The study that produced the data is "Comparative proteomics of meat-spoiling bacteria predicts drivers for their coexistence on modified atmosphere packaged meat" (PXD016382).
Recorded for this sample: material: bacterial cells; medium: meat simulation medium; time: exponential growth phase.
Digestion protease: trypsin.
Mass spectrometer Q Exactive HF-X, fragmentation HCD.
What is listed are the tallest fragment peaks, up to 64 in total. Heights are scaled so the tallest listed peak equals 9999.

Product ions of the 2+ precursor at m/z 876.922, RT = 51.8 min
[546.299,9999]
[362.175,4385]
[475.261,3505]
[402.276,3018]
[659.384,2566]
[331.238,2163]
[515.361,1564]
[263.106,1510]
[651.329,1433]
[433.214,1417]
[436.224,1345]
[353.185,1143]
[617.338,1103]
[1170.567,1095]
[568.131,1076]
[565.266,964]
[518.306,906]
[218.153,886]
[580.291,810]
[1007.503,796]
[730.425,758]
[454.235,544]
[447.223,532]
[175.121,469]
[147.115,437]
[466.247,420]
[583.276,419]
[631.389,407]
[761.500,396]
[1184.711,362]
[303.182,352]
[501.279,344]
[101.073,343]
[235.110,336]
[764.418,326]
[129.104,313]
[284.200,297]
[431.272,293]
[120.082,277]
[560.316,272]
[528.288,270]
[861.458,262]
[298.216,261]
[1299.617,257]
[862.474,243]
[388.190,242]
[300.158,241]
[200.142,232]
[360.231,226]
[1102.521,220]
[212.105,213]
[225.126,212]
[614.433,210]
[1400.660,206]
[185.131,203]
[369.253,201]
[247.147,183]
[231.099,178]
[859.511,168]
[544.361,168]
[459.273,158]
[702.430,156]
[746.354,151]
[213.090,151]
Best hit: [Gln->pyro-Glu]-QLQTEYENIANYQR
How sure: firm, 99%
PTMs: cyclisation to pyroglutamate on the N-terminus | Cleavages seen: 11 of 13 | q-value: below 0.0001 | Observed mass: 1751.829 Da | Residues whose order the peaks leave open: Q1-L2, E7-N8
Assignments:
  101.07 Q immonium
  175.12 y1
  225.13 b2
  303.18 y2
  353.19 b3
  436.22 b4-18
  454.24 b4
  466.25 y3
  565.27 b5-18
  580.29 y4
  583.28 b5
  651.33 y5
  764.42 y6
  1007.50 y8
  1102.52 b9
  1170.57 y9
  1299.62 y10
  1400.66 y11